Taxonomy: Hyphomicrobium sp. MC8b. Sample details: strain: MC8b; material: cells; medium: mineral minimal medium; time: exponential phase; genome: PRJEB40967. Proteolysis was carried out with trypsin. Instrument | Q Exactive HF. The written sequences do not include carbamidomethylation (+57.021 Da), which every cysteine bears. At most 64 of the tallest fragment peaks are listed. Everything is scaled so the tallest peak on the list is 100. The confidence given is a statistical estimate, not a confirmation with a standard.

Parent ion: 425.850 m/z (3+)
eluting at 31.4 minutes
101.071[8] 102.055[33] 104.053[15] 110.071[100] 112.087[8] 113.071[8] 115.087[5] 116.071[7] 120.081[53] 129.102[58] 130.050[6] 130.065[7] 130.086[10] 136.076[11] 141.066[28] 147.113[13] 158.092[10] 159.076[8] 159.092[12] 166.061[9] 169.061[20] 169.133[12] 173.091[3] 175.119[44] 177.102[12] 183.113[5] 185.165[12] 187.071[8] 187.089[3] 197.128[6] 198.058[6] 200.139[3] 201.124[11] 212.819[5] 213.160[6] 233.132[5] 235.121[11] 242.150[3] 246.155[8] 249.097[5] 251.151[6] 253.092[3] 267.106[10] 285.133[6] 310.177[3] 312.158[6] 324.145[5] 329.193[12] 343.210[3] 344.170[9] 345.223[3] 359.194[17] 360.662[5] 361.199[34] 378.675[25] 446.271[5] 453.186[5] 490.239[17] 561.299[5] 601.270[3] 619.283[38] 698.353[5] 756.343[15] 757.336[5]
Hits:
1. EGEGFHEEWR [high]
Modifications: none
Backbone bonds with an ion: 6 of 9
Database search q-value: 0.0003
Neutral mass: 1274.528 Da
Annotation:
175.119,y1
361.199,y2
490.239,y3
619.283,y4
756.343,y5
378.675,y5^2
187.071,b2
158.092,y1-NH3
344.170,y2-NH3
601.270,y4-H2O
169.061,b2-H2O
102.055,a1
159.076,a2
249.097,internal HE-H2O
267.106,internal HE
285.133,internal FH
110.071,imm(H)
112.087,imm(R-NH3)
120.081,imm(F)
159.092,imm(W)